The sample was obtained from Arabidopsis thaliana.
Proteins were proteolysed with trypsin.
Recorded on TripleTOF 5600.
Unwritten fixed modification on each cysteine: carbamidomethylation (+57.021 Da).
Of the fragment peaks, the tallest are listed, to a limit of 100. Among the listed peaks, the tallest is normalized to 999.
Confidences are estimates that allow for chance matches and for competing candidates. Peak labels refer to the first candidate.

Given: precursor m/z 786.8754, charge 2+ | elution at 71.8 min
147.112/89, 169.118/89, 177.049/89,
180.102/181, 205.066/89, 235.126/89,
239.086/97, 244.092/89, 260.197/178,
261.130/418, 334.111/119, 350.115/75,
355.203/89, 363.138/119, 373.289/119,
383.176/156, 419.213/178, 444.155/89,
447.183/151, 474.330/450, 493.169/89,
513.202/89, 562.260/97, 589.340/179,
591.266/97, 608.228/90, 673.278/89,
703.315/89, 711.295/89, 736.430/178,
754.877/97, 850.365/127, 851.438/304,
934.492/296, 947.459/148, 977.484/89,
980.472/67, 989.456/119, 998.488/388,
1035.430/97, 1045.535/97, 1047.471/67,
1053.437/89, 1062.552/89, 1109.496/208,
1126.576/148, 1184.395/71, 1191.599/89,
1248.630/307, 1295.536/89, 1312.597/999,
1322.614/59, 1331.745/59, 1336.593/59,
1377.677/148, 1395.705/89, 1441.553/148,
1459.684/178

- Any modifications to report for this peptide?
  Yes, report oxidation on M2 and oxidation on M6.

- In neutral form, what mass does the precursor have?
  1571.736 Da, i.e. (m/z − 1.00728) × 2.

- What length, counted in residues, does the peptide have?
  The peptide is 13 residues long.

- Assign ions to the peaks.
  y1 +K 147.112
y2 +L 260.197
y4 +TL 474.330
y6 +FD 736.430
y7 +D 851.438
y8 +M[+15.9949] 998.488
y11 +GEQ 1312.597
b2 +IM[+15.9949] 261.130
b4 +GE 447.183
y8-CH4SO 934.492
y8-H2O 980.472
y9-CH4SO 1062.552
y9-NH3 1109.496
b11-H2O 1295.536

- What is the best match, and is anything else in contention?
  IM[+15.9949]GEQM[+15.9949]DFDTLLK
How sure: 99%

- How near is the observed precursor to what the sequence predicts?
  Referenced to the computed m/z of 786.8678, the error is +9.6 ppm.

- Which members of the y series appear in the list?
  y1, y2, y4, y6, y7, y8 and y11.

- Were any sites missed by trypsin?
  The peptide contains none.

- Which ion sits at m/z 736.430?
  Assignment for m/z 736.430: y6, i.e. the last 6 residues (FDTLLK), charge 1+.